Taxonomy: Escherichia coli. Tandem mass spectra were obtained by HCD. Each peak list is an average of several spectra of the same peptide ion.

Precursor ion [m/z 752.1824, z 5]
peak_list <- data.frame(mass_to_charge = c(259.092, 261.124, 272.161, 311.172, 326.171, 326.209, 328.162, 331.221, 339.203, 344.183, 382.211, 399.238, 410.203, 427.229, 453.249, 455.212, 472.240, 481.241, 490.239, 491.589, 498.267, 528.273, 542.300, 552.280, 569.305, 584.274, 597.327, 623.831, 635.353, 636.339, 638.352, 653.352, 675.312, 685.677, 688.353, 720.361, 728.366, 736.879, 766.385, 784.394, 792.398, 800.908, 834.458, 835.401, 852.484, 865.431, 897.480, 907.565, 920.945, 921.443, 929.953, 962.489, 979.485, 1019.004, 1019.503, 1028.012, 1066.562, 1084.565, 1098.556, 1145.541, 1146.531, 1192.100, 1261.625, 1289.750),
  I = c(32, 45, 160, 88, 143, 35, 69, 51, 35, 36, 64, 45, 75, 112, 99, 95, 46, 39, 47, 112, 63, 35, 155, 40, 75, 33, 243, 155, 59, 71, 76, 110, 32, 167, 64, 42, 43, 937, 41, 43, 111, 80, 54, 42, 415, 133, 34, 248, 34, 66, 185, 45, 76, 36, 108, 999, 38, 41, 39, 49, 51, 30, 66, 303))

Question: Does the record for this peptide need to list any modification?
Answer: Nope.

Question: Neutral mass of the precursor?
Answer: Result 3755.876 Da; calc: (m/z − 1.00728) × 5.

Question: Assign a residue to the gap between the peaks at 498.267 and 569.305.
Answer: Taking the difference yields 71.038, in agreement with alanine (A), residue mass 71.037.

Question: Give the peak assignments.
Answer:
y(2) +RR	331.221
y(9)^2+	542.300
y(10)^2+ +Y	623.831
y(11)^2+ +E	688.353
y(12)^2+ +P	736.879
y(12)^3+	491.589
y(13)^2+ +Q	800.908
y(14)^2+ +E	865.431
y(15)^2+ +E	929.953
y(16)^2+ +V	979.485
y(17)^2+ +P	1028.012
y(17)^3+	685.677
y(20)^2+ +NTI	1192.100
b(4)	328.162
b(5) +V	427.229
b(6) +A	498.267
b(7) +A	569.305
b(10) +GTG	784.394
b(11) +I	897.480
b(13) +SN	1098.556
b(14) +Y	1261.625
y(6)-H2O^2+	399.238
y(9)-NH3	1066.562
y(12)-NH3^2+	728.366
y(13)-NH3^2+	792.398
y(15)-H2O^2+	920.945
y(15)-NH3^2+	921.443
y(17)-H2O^2+	1019.004
y(17)-NH3^2+	1019.503
b(5)-NH3	410.203
b(6)-NH3	481.241
b(7)-NH3	552.280
b(10)-H2O	766.385
int(EE)	259.092
int(YP)	261.124
int(TGI)	272.161
int(PVE)	326.171
int(PGNL)	382.211
int(PVEE)	455.212
int(ELER)	528.273

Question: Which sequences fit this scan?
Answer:
* GGVNVAAGTGISNYINTIPVEEQPEYPGNLELERR	99%

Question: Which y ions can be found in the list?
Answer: y2, y9, y10, y11, y12, y13, y14, y15, y16, y17 and y20.

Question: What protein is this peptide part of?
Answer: Pyruvate dehydrogenase E1 component (aceE, P0AFG8), residues 47 to 81.